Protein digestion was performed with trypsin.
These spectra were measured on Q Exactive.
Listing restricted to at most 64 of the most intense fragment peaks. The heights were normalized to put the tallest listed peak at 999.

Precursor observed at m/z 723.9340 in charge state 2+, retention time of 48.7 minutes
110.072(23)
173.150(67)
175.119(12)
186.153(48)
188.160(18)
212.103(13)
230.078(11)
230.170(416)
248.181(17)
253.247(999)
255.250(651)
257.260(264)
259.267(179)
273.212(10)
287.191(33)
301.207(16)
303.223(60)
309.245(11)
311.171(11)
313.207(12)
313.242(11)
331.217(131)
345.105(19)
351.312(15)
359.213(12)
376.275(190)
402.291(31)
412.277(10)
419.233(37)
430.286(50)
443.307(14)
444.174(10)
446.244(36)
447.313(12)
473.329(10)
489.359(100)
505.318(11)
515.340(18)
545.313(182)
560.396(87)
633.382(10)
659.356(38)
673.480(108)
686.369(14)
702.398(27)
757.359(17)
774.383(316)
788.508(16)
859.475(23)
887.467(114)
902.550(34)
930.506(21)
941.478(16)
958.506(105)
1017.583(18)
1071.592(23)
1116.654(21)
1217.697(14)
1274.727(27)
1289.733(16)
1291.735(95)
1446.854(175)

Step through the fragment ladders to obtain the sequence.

The 2+ precursor ion, m/z 723.9340, has neutral mass 1445.853 Da.

y series (read from the C-terminus; start 19.018, water plus a proton):
y1 376.275: +357.257 = K(+229.16)
y2 489.359: +113.084 = L/I
y3 560.396: +71.037 = A
y4 673.480: +113.084 = L/I
y5 788.508: +115.028 = D
y6 902.550: +114.042 = N
y7 1017.583: +115.033 = D
y8 1116.654: +99.071 = V
From the last y ion to the intact peptide (MH+): 330.21 = T with the terminal +229.16

Beginning at a proton (1.007), read the b ions from the N-terminus:
b1 331.217: +330.210 = T with the terminal +229.16
b2 430.286: +99.069 = V
b3 545.313: +115.027 = D
b4 659.356: +114.043 = N
b5 774.383: +115.027 = D
b6 887.467: +113.084 = L/I
b7 958.506: +71.039 = A
b8 1071.592: +113.086 = L/I
Last b -> MH+ - H2O (whole peptide): 357.26 = K(+229.16)

The matched sequence, (+229.16)-TVDNDLALK(+229.16), has a theoretical mass of 1445.850 Da. The ladders do not distinguish L from I.

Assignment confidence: 0.99
Fragment ions:
mz,ion
230.17,tag ion
303.22,a1
331.22,b1
345.11,int. DND
376.28,y1
402.29,a2
412.28,b2-H2O
430.29,b2
444.17,int. VDND
489.36,y2
545.31,b3
560.40,y3
659.36,b4
673.48,y4
757.36,b5-NH3
774.38,b5
788.51,y5
859.48,a6
887.47,b6
902.55,y6
930.51,a7
941.48,b7-NH3
958.51,b7
1017.58,y7
1071.59,b8
1116.65,y8
1446.85,parent